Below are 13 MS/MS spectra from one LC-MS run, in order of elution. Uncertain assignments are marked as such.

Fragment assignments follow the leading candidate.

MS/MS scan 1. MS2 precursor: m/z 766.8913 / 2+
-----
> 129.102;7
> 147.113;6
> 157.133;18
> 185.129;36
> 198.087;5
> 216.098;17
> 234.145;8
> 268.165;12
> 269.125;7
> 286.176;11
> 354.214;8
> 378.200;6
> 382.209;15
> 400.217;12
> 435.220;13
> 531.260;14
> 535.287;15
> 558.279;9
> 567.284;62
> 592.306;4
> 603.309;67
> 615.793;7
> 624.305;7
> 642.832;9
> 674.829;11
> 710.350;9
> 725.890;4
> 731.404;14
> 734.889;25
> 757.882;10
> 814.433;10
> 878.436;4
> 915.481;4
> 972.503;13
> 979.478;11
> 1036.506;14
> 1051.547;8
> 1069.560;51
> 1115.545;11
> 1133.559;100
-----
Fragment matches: no ion series assigned
Proposed sequence: no peptide assigned

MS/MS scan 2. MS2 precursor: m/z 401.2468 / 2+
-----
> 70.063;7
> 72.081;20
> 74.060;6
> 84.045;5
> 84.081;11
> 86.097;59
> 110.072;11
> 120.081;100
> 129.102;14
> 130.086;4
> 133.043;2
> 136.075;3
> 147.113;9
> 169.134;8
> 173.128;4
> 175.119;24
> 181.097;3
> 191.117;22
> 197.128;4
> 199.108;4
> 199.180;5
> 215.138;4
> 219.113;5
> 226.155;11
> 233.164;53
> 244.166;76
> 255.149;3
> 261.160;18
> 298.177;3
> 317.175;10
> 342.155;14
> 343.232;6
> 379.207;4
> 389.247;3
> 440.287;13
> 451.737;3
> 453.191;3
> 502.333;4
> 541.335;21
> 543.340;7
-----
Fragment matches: no ion series assigned
Proposed sequence: no peptide assigned

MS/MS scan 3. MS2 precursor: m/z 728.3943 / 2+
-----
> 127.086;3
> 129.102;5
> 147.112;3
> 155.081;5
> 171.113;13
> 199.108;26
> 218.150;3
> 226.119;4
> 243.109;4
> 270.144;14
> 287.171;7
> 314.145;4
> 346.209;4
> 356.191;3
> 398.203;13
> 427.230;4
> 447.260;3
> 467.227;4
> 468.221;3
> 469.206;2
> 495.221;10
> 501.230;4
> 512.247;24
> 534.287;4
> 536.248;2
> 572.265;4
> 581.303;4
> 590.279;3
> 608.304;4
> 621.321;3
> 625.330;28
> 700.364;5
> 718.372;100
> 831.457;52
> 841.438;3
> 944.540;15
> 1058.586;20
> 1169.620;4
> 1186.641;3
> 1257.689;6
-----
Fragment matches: no ion series assigned
Proposed sequence: unknown

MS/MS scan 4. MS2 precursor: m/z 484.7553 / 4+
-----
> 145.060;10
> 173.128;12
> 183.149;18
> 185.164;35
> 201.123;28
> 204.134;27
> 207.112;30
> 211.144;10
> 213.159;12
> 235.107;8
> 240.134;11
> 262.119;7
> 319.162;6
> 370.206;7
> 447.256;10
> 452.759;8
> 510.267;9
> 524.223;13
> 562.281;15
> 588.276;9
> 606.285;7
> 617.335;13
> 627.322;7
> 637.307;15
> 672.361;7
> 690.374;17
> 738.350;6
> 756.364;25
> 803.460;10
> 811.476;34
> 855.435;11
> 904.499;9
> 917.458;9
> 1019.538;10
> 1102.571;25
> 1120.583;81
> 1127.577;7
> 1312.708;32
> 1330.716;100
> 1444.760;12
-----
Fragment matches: no ion series assigned
Proposed sequence: unidentified

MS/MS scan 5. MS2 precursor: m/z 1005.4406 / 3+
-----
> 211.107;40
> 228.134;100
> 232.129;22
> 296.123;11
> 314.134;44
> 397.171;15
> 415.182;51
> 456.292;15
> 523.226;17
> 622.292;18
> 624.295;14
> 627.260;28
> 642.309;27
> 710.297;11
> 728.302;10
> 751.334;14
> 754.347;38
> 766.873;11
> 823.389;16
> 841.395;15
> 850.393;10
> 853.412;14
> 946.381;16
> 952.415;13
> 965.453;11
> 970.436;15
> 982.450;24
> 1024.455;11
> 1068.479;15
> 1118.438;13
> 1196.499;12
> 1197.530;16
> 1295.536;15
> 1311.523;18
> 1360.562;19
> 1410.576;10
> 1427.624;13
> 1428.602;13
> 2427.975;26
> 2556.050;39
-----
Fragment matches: no ion series assigned
Proposed sequence: no confident match

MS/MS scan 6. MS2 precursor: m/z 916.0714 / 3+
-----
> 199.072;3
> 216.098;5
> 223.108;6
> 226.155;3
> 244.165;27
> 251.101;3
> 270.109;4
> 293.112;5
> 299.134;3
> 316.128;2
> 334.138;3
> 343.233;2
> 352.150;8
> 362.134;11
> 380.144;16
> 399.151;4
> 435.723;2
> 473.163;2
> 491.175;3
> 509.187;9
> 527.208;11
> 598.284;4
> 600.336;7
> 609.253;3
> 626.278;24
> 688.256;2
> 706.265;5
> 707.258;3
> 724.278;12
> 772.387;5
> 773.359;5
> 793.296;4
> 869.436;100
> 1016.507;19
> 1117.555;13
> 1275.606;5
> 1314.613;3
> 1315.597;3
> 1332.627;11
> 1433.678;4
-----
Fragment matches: no ion series assigned
Proposed sequence: no confident match

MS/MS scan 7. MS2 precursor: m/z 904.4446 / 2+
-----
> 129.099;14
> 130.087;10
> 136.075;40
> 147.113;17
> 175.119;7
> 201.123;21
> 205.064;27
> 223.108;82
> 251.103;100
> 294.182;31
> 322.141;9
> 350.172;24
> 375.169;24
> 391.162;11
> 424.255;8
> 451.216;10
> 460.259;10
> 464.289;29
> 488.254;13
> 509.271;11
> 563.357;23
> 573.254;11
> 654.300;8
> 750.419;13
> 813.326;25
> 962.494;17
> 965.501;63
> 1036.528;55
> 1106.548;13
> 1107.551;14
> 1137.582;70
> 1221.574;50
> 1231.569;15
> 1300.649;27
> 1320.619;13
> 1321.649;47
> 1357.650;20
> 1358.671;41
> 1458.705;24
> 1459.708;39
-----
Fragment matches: no ion series assigned
Proposed sequence: none found

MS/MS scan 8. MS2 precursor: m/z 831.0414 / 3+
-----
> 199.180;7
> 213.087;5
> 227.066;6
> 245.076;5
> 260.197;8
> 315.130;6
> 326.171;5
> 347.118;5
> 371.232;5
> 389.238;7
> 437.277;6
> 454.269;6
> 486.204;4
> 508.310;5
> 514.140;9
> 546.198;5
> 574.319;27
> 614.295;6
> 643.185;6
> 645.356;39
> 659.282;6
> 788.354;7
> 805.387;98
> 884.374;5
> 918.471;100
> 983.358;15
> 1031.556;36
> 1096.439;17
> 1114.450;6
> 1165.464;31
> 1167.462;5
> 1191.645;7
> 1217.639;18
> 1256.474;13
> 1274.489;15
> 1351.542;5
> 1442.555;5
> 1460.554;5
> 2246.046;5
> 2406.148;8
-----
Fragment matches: no ion series assigned
Proposed sequence: no confident match

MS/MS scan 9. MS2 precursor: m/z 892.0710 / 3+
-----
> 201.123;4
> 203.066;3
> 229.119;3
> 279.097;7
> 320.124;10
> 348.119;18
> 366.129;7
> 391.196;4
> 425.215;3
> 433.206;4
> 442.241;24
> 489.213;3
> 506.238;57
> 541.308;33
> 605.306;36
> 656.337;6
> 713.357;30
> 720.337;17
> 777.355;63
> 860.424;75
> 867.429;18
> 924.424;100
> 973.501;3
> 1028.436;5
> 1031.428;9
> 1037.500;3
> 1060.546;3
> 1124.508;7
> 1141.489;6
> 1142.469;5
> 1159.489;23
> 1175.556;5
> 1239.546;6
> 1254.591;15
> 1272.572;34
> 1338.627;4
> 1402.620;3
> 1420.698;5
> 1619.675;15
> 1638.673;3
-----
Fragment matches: no ion series assigned
Proposed sequence: unassigned

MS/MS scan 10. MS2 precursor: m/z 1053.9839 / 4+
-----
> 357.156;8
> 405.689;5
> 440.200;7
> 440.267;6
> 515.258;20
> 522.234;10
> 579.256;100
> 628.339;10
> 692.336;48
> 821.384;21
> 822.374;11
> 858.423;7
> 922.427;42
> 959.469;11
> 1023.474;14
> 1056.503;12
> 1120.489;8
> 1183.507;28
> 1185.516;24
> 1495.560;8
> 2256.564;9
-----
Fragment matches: no ion series assigned
Proposed sequence: none found

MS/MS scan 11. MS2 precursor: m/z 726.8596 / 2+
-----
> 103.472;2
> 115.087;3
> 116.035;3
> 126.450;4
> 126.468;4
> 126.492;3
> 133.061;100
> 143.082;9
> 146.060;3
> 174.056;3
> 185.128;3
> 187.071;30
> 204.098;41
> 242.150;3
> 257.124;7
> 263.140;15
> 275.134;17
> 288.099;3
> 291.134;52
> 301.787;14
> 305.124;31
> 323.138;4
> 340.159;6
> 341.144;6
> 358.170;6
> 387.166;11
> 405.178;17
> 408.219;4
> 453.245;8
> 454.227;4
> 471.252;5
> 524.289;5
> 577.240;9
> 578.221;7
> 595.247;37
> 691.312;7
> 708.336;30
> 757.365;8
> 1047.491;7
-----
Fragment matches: no ion series assigned
Proposed sequence: none found

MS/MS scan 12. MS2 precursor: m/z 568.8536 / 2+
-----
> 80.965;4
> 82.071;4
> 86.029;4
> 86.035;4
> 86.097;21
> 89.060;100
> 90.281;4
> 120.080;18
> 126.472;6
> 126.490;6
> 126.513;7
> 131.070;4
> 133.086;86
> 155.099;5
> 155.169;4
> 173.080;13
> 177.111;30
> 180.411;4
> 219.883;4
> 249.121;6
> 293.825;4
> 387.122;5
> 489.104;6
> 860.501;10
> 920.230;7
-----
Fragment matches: no ion series assigned
Proposed sequence: no confident match

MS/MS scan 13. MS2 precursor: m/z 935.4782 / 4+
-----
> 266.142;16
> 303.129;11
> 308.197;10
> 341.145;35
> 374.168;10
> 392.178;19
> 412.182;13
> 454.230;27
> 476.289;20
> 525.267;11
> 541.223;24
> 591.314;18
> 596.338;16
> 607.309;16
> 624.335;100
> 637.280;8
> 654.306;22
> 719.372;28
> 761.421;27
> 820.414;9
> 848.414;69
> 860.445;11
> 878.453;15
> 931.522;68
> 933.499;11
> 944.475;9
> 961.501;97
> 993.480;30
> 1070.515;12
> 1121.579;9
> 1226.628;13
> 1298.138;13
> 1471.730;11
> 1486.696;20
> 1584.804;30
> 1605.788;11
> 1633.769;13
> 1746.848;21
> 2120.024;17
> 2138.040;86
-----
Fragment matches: no ion series assigned
Proposed sequence: unknown

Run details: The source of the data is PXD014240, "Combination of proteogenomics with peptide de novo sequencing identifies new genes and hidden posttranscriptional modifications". The material is from Sordaria macrospora. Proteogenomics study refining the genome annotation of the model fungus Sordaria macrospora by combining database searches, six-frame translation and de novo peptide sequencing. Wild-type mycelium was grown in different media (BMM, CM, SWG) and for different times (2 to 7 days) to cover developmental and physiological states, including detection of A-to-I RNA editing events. Experimental condition: strain: R19027 (wild type); genotype: wild type; genome: PRJNA391581; material: mycelium; time: 7 days; medium: BMM liquid medium; method: trypsin digestion, pH 8. Digestion of the proteins employed trypsin.